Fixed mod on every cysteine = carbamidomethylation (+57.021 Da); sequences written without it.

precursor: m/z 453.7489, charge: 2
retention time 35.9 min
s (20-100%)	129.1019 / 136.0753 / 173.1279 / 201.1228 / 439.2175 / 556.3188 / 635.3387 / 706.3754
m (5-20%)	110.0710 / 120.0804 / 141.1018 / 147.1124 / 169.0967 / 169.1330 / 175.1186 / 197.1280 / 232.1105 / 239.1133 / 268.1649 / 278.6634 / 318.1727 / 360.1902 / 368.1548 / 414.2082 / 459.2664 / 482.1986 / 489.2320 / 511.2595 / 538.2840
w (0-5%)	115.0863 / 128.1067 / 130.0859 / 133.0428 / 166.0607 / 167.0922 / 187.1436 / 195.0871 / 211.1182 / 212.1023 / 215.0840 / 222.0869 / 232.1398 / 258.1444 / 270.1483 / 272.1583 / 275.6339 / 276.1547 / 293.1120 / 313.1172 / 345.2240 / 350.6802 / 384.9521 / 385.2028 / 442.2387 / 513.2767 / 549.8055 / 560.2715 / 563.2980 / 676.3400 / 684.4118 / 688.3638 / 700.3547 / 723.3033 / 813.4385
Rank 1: SLAPVYEK
Certainty: 0.99
Other candidates: nothing close
Modified residues: none | Theoretical neutral mass: 905.4858 Da | Error: -2.8 ppm | Share of listed intensity explained: 64% | Stretches of unproven order: S1-L2
Identified fragments: y1-H2O at 129.1019, y1-NH3 at 130.0859, imm Y at 136.0753, internal AP-CO at 141.1018, y1 at 147.1124, internal AP at 169.0967, internal PV-CO at 169.1330, a2 at 173.1279, internal PV at 197.1280, b2 at 201.1228, y2-H2O at 258.1444, internal APV at 268.1649, b3 at 272.1583, y2 at 276.1547, internal YE at 293.1120, y5^2+ at 318.1727, internal PVY at 360.1902, y3 at 439.2175, internal PVYE at 489.2320, y4 at 538.2840, y5 at 635.3387, y6-H2O at 688.3638, y6 at 706.3754

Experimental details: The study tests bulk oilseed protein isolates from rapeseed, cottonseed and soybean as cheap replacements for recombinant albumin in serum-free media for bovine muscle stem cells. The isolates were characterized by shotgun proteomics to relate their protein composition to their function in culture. The digest was prepared with trypsin. The spectra come from Orbitrap Exploris 480, and fragmentation was by HCD.